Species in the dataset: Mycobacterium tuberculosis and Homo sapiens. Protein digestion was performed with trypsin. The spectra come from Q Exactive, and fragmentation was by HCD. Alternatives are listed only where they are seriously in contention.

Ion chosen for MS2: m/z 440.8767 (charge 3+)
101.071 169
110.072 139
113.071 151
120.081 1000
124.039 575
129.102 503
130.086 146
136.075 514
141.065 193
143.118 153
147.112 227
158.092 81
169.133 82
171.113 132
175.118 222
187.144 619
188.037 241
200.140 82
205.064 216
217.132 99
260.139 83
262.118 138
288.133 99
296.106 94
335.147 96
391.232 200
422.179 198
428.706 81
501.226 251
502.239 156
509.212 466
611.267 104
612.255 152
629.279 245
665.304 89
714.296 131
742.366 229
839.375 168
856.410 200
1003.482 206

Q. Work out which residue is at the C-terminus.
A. It is lysine (K).

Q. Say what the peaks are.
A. y1 +K 147.112, y3 +H(+57.02)C(+57.02) 501.226, y4 +Q 629.279, y5 +I 742.366, y6 +N 856.410, y6^2 428.706, y7 +F 1003.482, y7^2 502.239, b2 +LG 171.113, y1-H2O 129.102, y1-NH3 130.086, y4-H2O 611.267, y4-NH3 612.255, y6-NH3 839.375, a2 143.118, imm. Q 101.071, imm. H 110.072, imm. F 120.081

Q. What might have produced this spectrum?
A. LGM(+15.99)FNIQH(+57.02)C(+57.02)K
Estimated confidence: good